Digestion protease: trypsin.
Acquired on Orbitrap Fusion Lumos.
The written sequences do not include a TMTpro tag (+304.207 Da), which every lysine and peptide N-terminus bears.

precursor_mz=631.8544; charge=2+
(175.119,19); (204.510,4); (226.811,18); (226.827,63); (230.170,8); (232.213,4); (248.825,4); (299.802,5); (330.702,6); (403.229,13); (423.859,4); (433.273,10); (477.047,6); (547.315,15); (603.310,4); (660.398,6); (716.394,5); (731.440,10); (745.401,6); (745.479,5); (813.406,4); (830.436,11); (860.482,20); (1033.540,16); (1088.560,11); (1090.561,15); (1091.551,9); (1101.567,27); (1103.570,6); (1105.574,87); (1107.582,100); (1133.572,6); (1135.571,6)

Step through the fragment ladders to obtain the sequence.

The precursor at m/z 631.8544 with charge 2+ has a neutral mass of 1261.694 Da.

Stepping through the y ions from the C-terminus, beginning from water plus a proton (19.018):
y1 175.119: +156.101 = R
y3 403.229: +228.110 = a mass that would fit D + L/I, or E + V, or M + P
y5 603.310: +200.081 = a mass that would fit A + E, or C + P
y6 716.394: +113.084 = L/I
y7 830.436: +114.042 = N
Interval from the last y ion to the full peptide (MH+): 432.27 = Q with the terminal +304.21

b-ion ladder, read starting at the N-terminus, from a single proton (1.007):
b1 433.273: +432.266 = Q with the terminal +304.21
b2 547.315: +114.042 = N
b3 660.398: +113.083 = L/I
b4 731.440: +71.042 = A
b5 860.482: +129.042 = maybe E
From: last b ion; to: whole peptide (MH+ - H2O); difference: 384.21 = a gap of unknown composition

The steps fix QNLA<129.042><228.110>R, where a mass stands for residues that they leave open. L = Leu or Ile.

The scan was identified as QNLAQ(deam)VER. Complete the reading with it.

Q(deam) weighs 129.043, for the gap of 129.042.
VE weighs 228.111, for the gap of 228.110.
Whole peptide: calculated 1261.695 Da, measured 1261.694.

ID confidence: 99%
Peak annotations:
y1	175.119
y3	403.229
y5	603.310
y6	716.394
y7	830.436
b1	433.273
b2	547.315
b3	660.398
b4	731.440
b5	860.482
y7-NH3	813.406